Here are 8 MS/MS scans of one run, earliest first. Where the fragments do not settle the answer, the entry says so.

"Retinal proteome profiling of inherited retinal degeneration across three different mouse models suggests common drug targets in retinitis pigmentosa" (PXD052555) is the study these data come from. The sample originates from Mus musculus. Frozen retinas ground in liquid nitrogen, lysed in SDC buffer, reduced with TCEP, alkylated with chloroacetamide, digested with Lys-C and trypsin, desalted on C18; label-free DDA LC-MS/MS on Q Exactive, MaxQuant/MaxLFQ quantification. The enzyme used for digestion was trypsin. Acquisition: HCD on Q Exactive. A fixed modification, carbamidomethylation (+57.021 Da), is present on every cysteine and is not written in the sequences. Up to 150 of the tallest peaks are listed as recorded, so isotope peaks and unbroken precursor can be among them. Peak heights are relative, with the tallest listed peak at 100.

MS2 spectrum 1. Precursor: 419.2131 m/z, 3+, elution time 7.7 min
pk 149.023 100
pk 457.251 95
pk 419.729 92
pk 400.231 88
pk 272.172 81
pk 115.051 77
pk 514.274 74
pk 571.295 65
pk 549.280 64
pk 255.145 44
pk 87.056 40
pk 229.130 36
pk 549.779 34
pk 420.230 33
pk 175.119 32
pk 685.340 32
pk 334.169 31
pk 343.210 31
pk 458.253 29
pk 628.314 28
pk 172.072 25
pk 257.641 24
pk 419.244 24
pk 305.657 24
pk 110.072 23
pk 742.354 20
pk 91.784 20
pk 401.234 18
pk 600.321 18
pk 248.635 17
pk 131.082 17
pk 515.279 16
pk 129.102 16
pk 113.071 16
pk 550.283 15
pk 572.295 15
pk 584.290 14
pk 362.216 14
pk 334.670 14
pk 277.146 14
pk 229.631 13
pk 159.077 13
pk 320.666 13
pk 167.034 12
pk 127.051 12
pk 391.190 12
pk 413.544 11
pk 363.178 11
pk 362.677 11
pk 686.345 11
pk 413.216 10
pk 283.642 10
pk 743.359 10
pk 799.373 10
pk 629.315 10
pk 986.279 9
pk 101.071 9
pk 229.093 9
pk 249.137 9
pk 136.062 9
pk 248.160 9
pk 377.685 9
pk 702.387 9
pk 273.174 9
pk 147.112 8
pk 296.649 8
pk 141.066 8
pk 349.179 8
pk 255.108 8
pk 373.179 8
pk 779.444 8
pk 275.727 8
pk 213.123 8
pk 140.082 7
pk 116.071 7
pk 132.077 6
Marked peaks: no assignments
Candidate peptides: no confident match
Neutral mass: 1254.617 Da

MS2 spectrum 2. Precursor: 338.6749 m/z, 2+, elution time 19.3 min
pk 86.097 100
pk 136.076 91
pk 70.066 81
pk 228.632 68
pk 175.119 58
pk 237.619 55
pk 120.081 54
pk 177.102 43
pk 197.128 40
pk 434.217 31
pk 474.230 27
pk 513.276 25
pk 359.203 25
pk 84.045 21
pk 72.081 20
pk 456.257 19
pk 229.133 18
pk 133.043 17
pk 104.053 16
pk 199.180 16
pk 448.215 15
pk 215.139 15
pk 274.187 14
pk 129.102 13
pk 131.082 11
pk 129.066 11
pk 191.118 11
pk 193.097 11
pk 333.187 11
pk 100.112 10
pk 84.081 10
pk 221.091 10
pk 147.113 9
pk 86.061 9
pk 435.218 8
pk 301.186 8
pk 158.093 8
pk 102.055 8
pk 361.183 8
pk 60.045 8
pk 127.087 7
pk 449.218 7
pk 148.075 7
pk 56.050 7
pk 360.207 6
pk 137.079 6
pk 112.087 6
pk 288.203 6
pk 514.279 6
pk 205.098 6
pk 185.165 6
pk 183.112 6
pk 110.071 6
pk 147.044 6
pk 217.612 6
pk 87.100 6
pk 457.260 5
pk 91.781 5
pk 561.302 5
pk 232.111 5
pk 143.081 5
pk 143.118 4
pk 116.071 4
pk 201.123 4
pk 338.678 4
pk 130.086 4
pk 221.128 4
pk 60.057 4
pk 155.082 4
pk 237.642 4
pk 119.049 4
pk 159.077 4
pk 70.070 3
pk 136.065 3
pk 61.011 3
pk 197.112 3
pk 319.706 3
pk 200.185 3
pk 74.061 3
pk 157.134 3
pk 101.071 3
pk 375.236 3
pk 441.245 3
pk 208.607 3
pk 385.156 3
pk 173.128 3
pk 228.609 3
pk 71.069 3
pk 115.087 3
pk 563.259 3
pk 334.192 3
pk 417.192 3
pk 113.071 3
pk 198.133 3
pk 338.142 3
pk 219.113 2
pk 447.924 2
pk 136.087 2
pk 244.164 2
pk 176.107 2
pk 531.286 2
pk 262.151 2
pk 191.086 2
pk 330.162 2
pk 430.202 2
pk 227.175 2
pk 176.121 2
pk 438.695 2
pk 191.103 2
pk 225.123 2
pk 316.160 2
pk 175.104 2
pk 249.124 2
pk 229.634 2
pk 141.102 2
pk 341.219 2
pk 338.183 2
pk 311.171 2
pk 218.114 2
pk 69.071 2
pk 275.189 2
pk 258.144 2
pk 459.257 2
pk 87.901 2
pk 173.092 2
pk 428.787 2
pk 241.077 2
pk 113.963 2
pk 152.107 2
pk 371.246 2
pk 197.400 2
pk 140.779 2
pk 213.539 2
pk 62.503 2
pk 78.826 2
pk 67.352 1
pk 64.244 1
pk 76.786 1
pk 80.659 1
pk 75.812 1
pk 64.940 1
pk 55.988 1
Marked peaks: no assignments
Candidate peptides: no peptide assigned
Neutral mass: 675.335 Da

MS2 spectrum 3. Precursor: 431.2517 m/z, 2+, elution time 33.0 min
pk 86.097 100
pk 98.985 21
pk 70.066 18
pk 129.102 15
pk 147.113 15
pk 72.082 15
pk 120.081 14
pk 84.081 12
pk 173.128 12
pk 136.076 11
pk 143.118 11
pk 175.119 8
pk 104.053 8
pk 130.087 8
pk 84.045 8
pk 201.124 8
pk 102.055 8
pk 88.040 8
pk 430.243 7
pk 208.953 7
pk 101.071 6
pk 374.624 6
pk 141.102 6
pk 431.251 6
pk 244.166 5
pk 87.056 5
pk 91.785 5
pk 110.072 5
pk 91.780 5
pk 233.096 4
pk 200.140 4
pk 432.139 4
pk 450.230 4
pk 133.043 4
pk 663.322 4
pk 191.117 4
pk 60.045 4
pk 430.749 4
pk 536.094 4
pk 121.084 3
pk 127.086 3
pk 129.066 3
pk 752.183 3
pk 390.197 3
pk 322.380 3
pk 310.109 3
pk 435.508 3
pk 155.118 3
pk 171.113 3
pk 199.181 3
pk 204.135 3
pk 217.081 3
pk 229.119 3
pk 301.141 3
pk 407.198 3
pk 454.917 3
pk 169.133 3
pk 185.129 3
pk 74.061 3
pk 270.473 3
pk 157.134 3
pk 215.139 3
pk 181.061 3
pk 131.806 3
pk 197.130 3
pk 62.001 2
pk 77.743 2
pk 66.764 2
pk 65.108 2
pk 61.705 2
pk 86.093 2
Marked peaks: no assignments
Candidate peptides: unassigned
Neutral mass: 860.489 Da

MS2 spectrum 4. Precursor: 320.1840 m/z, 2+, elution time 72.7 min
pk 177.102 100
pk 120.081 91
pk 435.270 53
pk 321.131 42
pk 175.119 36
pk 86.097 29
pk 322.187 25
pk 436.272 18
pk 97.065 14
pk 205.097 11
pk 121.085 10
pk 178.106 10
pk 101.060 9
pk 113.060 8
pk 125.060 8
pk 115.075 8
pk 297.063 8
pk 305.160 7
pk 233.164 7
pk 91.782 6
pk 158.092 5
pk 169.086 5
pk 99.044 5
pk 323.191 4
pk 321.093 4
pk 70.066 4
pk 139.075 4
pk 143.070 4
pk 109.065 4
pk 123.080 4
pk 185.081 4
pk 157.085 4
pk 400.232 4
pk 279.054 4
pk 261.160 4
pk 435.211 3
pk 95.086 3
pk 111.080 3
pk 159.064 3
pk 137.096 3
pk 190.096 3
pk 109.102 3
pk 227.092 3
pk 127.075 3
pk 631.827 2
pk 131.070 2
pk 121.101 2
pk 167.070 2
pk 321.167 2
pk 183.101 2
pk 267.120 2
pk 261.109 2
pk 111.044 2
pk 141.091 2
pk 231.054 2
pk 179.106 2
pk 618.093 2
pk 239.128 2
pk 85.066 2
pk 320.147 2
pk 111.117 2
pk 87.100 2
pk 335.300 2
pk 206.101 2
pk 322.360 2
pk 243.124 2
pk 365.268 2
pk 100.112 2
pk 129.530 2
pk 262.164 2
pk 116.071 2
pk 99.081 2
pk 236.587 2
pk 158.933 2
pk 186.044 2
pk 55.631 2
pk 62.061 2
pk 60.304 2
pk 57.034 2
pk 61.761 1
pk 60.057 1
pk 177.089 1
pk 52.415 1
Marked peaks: no assignments
Candidate peptides: unknown
Neutral mass: 638.353 Da

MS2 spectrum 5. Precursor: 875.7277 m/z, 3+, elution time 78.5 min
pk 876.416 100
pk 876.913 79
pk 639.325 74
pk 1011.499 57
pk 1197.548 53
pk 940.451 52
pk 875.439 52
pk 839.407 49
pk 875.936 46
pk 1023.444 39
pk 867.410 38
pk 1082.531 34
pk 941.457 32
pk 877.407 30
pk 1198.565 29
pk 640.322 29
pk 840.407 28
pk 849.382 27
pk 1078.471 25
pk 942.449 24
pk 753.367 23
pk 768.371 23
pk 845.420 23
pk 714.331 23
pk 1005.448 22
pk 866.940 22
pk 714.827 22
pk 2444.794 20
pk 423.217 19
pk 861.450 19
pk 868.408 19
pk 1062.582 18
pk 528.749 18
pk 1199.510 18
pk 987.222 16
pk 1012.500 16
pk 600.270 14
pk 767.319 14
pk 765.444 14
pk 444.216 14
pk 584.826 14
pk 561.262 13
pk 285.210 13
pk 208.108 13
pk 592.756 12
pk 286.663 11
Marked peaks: no assignments
Candidate peptides: no confident match
Neutral mass: 2624.161 Da

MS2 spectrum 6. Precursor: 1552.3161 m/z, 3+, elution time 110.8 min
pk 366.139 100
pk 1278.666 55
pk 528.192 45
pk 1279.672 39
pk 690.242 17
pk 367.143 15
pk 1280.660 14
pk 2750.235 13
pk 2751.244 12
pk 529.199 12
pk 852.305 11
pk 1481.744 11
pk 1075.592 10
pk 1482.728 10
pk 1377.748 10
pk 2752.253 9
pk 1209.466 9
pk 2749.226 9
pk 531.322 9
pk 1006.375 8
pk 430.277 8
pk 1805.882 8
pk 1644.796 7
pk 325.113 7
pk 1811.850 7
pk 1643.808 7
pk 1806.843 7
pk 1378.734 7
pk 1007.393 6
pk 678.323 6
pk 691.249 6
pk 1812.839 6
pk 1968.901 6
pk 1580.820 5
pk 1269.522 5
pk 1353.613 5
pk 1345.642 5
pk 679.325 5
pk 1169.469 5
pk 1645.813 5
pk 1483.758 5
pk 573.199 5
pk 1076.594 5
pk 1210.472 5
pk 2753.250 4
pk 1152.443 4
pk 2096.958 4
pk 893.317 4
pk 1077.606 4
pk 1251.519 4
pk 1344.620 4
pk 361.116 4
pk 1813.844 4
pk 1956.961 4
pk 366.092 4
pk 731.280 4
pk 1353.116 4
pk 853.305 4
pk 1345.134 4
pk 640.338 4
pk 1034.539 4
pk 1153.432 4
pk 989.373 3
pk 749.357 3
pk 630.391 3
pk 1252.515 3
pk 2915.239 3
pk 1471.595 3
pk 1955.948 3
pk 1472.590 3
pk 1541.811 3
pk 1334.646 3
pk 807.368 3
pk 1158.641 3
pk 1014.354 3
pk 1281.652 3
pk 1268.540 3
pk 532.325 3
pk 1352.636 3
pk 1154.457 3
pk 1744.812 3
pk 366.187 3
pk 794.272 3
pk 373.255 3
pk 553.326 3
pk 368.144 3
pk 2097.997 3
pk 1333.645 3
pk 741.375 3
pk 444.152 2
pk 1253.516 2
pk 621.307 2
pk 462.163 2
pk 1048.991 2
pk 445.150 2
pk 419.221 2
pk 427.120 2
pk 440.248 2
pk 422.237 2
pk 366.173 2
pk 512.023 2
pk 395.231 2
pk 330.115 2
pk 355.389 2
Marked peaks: no assignments
Candidate peptides: none found
Neutral mass: 4653.926 Da

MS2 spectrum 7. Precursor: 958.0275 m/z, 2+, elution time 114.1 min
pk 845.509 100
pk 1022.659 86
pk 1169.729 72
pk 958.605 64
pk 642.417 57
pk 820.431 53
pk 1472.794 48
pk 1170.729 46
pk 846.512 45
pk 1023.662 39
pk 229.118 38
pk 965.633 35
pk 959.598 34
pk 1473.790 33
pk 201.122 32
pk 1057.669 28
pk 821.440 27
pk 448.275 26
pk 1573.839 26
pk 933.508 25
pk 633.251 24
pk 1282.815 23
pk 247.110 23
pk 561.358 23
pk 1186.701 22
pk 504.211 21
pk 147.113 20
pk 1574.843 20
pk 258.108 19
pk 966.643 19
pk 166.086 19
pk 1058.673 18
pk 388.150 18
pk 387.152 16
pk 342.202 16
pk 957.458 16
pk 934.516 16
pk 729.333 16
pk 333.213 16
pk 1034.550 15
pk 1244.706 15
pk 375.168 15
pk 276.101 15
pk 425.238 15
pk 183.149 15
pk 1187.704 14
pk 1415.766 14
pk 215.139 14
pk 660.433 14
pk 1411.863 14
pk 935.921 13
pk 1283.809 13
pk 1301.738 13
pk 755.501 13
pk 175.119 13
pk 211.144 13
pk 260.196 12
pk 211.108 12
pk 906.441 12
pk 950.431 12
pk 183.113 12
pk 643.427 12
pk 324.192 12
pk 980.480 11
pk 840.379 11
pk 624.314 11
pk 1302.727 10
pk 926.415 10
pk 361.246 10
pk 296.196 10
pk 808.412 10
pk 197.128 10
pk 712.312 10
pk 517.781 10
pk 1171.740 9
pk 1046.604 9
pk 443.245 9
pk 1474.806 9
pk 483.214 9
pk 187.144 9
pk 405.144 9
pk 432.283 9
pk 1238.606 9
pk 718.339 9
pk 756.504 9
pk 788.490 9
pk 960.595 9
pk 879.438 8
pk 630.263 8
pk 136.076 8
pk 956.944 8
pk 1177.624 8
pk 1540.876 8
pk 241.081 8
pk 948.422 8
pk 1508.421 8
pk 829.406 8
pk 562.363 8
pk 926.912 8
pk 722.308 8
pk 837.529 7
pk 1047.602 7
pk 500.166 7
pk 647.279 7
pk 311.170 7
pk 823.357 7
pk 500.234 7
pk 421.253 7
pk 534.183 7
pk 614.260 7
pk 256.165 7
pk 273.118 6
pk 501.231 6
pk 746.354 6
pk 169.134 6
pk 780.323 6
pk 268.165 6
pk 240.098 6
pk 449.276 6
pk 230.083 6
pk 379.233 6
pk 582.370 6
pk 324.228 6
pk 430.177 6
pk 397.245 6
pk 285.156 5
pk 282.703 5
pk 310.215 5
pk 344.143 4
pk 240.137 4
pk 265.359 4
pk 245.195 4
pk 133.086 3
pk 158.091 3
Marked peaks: y1 = 147.113 | y2 = 260.196 | y3 = 361.246 | y4 = 448.275 | y5 = 561.358 | y6 = 660.433 | y7 = 788.490 | y8 = 845.509 | y10 = 1057.669 | y11 = 1186.701 | y12 = 1301.738 | y13 = 1415.766 | y14 = 1472.794 | y15 = 1573.839 | b2 = 229.118 | b3 = 342.202 | b4 = 443.245 | b7 = 729.333 | y6-H2O = 642.417 | b2-H2O = 211.108 | b3-H2O = 324.192 | b4-H2O = 425.238 | b7-NH3 = 712.312 | b8-H2O = 840.379 | b12-NH3 = 1238.606 | a2 = 201.122 | TGN internal = 273.118 | GQV internal = 285.156 | DEV internal = 344.143 | y4 iso1 = 449.276 | y5 iso1 = 562.363 | y8 iso1 = 846.512 | y10 iso1 = 1058.673 | y11 iso1 = 1187.704 | y14 iso1 = 1473.790 | y15 iso1 = 1574.843
Candidate peptides:
1. EVLTGNDEVIGQVLSTLK 0.99
Chemical formula: C83H143N21O30
Bonds covered: 15 of 17
Neutral mass: 1914.040 Da

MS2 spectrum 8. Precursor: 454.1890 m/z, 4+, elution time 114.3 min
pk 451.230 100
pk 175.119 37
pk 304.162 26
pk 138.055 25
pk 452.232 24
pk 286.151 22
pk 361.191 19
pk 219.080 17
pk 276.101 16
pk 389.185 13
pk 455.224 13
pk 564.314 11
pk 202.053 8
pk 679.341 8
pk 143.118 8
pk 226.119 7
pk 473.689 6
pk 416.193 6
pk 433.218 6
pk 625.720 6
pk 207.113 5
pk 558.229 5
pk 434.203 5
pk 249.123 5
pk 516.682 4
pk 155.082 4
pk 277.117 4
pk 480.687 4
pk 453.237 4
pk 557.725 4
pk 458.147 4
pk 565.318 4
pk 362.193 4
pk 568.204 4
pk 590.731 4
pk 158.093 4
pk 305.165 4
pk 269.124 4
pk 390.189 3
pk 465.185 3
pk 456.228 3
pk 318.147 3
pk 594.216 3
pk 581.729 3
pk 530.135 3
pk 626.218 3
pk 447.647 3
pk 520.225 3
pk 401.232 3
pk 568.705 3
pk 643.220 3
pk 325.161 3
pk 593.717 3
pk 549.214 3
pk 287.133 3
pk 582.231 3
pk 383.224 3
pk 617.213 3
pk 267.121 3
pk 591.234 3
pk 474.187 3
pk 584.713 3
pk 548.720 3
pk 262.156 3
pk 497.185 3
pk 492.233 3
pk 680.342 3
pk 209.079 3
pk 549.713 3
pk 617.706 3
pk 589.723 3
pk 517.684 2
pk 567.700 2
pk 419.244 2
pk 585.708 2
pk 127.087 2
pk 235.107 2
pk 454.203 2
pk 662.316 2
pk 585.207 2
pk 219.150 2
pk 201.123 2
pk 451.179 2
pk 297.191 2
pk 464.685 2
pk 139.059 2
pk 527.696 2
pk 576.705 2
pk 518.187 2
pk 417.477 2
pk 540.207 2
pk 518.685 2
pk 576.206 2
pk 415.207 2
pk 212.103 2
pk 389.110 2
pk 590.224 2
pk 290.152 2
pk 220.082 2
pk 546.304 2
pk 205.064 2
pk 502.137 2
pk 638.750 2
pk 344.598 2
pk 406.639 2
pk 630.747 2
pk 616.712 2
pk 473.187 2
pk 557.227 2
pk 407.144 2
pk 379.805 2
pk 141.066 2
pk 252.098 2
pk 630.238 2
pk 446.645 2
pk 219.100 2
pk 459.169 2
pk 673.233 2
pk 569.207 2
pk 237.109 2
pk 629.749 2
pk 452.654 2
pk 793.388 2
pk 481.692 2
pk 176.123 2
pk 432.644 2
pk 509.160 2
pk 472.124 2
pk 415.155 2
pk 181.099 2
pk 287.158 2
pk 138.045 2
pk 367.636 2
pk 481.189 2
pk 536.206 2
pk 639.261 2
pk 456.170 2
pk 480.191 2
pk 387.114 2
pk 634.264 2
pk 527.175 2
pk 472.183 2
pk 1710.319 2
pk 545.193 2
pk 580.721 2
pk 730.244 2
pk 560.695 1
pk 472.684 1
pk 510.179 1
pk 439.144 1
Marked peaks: no assignments
Candidate peptides: no reliable match
Neutral mass: 1812.727 Da